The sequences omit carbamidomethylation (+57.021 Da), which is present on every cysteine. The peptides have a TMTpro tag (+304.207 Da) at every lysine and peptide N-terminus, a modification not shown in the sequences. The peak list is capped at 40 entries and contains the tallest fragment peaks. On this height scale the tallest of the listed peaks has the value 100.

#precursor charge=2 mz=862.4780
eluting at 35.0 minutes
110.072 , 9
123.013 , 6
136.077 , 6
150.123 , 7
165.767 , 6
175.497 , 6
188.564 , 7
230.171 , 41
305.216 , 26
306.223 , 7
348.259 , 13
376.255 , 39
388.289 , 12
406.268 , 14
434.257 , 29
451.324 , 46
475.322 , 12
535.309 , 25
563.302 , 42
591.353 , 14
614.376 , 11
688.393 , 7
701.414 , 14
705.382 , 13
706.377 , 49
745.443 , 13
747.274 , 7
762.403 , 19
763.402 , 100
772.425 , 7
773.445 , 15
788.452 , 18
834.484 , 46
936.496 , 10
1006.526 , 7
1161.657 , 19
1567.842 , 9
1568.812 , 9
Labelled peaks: y1 at 451.324, b2 at 563.302, b1 at 434.257, intact tag at 305.216, a2 at 535.309, y7 at 1161.657, y4 at 788.452, b4 at 773.445, y3 at 701.414, a1 at 406.268, a4 at 745.443, y2 at 614.376, b5 at 936.496, immonium Y at 136.077
Sequences that fit:
1) EEPLYSSYK	0.99
Formula: C67[13C]14H124N12[15N]4O24 | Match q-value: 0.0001 | Protein: Anoctamin-10 (Ano10, Q8BH79) | Position in protein: 301-309 | Organism: Mus musculus | Precursor neutral mass: 1722.941 Da

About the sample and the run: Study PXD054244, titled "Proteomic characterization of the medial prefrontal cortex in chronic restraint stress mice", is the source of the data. Organism of origin: Mus musculus. Sample conditions: material: medial prefrontal cortex. The protein sample was treated with trypsin for digestion. The instrument in this experiment was Orbitrap Fusion Lumos.